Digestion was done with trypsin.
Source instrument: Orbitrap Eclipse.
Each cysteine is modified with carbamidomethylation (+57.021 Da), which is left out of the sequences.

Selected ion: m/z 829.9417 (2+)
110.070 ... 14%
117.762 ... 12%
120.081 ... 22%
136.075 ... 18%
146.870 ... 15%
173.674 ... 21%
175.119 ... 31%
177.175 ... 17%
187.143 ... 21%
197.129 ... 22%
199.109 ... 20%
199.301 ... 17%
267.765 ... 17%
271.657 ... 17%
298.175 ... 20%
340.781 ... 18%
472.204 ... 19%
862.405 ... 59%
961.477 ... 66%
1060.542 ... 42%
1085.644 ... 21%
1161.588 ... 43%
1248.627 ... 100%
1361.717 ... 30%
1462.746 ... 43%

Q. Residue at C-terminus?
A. That is arginine (R).

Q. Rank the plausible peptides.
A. VPTISTVVSWTSPER, 99%

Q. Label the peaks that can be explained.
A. 175.12 y1 | 197.13 b2 | 199.11 internal-PT | 298.18 b3 | 862.41 y7 | 961.48 y8 | 1060.54 y9 | 1161.59 y10 | 1248.63 y11 | 1361.72 y12 | 1462.75 y13

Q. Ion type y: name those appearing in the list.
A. y1, y7, y8, y9, y10, y11, y12 and y13.

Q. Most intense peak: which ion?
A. The peak at m/z 1248.627 belongs to y11, i.e. the last 11 residues (STVVSWTSPER), charge 1+.

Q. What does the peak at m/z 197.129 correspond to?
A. At m/z 197.129 the ion is b2, which denotes the first 2 residues (VP), charge 1+.

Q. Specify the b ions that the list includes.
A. b2 and b3.